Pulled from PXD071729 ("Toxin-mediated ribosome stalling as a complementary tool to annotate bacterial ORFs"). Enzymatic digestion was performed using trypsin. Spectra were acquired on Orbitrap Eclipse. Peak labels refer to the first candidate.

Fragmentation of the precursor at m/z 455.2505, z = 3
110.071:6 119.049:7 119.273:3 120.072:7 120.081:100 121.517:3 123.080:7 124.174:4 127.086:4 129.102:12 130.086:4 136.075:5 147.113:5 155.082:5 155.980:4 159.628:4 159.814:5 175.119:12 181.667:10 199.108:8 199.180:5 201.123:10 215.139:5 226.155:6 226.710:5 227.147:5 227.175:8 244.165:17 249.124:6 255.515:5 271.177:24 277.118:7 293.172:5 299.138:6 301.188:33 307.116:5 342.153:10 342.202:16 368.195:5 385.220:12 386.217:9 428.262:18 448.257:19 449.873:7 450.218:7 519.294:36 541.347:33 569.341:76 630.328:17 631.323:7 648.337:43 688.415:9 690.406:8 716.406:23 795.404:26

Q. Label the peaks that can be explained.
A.
y1 +K	147.11
y2 +P	244.17
y3 +G	301.19
y4 +F	448.26
y5 +A	519.29
y6 +E	648.34
y7 +F	795.40
b3 +LRD	385.22
b5 +AL	569.34
b6 +F	716.41
y1-H2O	129.10
y1-NH3	130.09
y2-H2O	226.16
y6-H2O	630.33
b2-NH3++	127.09
b3-NH3	368.20
a5	541.35
a6	688.42
int GP	155.08
int FE-CO	249.12
int FE	277.12
immonium F	120.08

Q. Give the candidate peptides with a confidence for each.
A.
* LRDALFEAFGPK, 99%

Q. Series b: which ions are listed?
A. b3, b5 and b6.

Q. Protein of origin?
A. Protein translocase subunit SecF (secF, P9WGN9), residues 152 to 163.

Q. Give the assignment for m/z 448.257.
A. m/z 448.257 is due to y4, that is, the last 4 residues (FGPK), charge 1+.

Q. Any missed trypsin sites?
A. 1 in total, after R2.